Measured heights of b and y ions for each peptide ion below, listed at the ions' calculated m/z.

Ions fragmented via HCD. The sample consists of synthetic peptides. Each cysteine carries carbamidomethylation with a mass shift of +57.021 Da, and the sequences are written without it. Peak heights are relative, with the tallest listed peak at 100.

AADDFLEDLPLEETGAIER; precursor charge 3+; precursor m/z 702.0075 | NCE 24
258.1085 45 b3
373.1354 35 b4
520.2038 58 b5
545.3042 63 y5
557.7906 100 y10++
633.2878 34 b6
775.3945 63 y7
877.3574 45 b8
904.4371 74 y8
990.4415 52 b9
1114.5739 55 y10

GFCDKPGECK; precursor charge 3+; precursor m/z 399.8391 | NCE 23
147.1128 1 y1
205.0972 7 b2
295.6338 2 y5++
304.6285 1 b5++
307.1435 3 y2
353.1549 1 b6++
359.6812 2 y6++
365.1278 1 b3
417.1947 7 y7++
436.1860 1 y3
480.1548 1 b4
493.2075 1 y4
497.2101 100 y8++
570.7443 1 y9++
590.2603 6 y5
718.3552 1 y6
833.3822 1 y7

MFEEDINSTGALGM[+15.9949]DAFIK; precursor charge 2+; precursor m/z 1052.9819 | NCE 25
147.1128 31 y1
260.1969 22 y2
279.1162 36 b2
407.2653 21 y3
408.1588 38 b3
478.3024 13 y4
537.2014 24 b4
593.3293 23 y5
652.2283 53 b5
740.3647 10 y6
765.3124 37 b6
797.3862 86 y7
879.3553 18 b7
910.4703 44 y8
966.3873 9 b8
981.5074 17 y9
1038.5288 74 y10
1139.5765 43 y11
1195.4935 13 b11
1226.6085 64 y12
1308.5776 12 b12
1340.6515 100 y13
1453.7356 21 y14
1568.7625 19 y15